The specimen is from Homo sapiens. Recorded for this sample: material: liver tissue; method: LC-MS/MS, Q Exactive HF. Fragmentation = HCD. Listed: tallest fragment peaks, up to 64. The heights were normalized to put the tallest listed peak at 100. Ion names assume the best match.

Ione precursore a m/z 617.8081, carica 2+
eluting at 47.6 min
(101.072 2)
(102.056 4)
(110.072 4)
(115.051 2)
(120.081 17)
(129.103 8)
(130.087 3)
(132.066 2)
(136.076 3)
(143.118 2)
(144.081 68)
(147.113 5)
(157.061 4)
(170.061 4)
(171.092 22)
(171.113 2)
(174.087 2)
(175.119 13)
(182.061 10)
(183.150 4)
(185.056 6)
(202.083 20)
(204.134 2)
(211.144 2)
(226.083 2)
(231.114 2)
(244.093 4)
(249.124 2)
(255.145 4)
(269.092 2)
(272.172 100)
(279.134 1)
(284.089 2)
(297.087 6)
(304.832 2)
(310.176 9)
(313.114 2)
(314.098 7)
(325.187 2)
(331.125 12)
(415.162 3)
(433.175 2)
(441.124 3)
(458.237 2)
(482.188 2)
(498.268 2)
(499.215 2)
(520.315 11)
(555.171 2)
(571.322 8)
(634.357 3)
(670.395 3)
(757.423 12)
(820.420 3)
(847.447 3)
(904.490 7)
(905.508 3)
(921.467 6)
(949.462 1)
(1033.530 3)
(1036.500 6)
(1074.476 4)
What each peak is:
- y1, 175.12
- y2, 272.17
- y4, 458.24
- y5, 571.32
- y6, 670.40
- y7, 757.42
- y8, 904.49
- y9, 1033.53
- b2, 202.08
- b3, 331.13
- y2-NH3, 255.15
- b2-NH3, 185.06
- b3-H2O, 313.11
- b3-NH3, 314.10
- a2, 174.09
- int. NE-H2O, 226.08
- int. NE, 244.09
- immonium E, 102.06
- immonium F, 120.08
Best match: SNEFSVIADPR
P(correct): 0.99
Mods: none
Calculated monoisotopic mass: 1233.5990 Da
Precursor mass error: +2.2 ppm
Matched intensity: 49%
Backbone bonds with an ion: 8 of 10